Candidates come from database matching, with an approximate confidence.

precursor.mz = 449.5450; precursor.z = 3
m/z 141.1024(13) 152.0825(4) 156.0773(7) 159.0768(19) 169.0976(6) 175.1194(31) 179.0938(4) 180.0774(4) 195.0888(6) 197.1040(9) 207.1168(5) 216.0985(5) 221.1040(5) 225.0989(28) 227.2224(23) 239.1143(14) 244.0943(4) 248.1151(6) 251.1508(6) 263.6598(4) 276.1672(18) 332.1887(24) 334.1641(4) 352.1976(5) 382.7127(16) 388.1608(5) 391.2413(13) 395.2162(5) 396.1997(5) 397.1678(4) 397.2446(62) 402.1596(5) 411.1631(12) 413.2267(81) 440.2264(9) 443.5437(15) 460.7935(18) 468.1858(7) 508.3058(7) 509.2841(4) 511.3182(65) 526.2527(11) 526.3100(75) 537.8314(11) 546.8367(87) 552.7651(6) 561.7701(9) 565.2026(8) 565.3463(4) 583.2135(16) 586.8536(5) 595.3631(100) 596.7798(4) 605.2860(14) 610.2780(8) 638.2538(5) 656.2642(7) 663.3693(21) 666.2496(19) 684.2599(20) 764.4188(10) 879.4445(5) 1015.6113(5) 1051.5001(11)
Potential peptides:
* HSAGDDTHIHTR: 99%
Theoretical neutral mass: 1345.6123 Da
Matched intensity: 55%
Bond coverage: 10 of 11
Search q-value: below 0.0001
Protein match: Serine/arginine-rich splicing factor 10 (srsf10b, Q7SZS0)
Protein positions: 217-228
Taxon: Danio rerio
Observed mass: 1345.613 Da
Fragment assignments: 413.2267 y3 | 526.3100 y4 | 175.1194 y1 | 225.0989 b2 | 332.1887 y5^2 | 663.3693 y5 | 684.2599 b7 | 666.2496 b7-H2O | 159.0768 internal-SA | 276.1672 y2 | 382.7127 y6^2 | 583.2135 b6 | 443.5437 p-H2O^3 | 605.2860 y11^2 | 239.1143 internal-TH | 411.1631 b8^2 | 1051.5001 y9 | 526.2527 y9^2 | 764.4188 y6 | 561.7701 y10^2 | 440.2264 y7^2 | 197.1040 a2 | 565.2026 b6-H2O | 468.1858 b5 | 656.2642 a7 | 508.3058 y4-H2O | 251.1508 internal-HI | 552.7651 y10-H2O^2 | 879.4445 y7 | 396.1997 y3-NH3 | 352.1976 internal-THI | 395.2162 y3-H2O | 207.1168 y3^2 | 402.1596 b8-H2O^2 | 216.0985 internal-SAG | 221.1040 internal-TH-H2O | 509.2841 y4-NH3 | 244.0943 internal-AGD | 263.6598 y4^2

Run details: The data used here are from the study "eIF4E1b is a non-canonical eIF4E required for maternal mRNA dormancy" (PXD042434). The sample originates from Danio rerio. Digestion was done with trypsin. Fragmentation was carried out by HCD.